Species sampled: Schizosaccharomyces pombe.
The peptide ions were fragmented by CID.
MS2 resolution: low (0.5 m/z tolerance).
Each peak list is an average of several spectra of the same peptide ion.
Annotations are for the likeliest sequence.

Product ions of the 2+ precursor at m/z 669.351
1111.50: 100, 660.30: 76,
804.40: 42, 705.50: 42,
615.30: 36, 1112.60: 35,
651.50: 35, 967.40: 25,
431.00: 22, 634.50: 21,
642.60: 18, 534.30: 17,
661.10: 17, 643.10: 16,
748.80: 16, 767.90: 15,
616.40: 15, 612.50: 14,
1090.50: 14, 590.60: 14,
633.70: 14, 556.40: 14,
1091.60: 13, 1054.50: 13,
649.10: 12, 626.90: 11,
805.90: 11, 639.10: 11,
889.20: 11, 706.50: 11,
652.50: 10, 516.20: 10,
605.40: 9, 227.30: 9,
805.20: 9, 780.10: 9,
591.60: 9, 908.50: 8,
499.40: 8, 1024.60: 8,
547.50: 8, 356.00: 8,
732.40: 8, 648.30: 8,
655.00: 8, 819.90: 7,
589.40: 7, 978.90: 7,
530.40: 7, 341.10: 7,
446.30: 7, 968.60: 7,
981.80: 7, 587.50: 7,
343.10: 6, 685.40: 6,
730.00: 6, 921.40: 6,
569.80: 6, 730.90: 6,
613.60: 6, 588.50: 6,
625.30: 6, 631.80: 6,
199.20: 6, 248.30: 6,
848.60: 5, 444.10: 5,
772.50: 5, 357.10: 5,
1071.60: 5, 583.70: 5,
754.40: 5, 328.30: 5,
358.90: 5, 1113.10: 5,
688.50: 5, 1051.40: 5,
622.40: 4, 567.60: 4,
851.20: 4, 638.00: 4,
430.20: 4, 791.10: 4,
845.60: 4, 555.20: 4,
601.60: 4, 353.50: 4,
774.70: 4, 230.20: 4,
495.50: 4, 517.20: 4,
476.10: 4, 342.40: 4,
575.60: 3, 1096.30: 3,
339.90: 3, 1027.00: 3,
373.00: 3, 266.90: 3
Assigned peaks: 248.30 -> y2, 705.50 -> y6, 804.40 -> y7, 967.40 -> y8, 1054.50 -> y9, 1111.50 -> y10, 556.40 -> y10++, 227.30 -> b2, 534.30 -> b5, 1090.50 -> b10, 230.20 -> y2-H2O, 516.20 -> b5-H2O, 615.30 -> b6-H2O, 199.20 -> a2, 605.40 -> a6, 660.30 -> p-H2O++, 517.20 -> b5-H2O isotope, 616.40 -> b6-H2O isotope, 706.50 -> y6 isotope, 968.60 -> y8 isotope, 1112.60 -> y10 isotope
Candidates:
1. ILGSYVDNLDTK	99%
PTMs: none | Calculated monoisotopic mass: 1336.6874 Da | From protein: Intermembrane lipid transfer protein vps1301 (vps1301, P87319) | Location: 13-24 | Species: Schizosaccharomyces pombe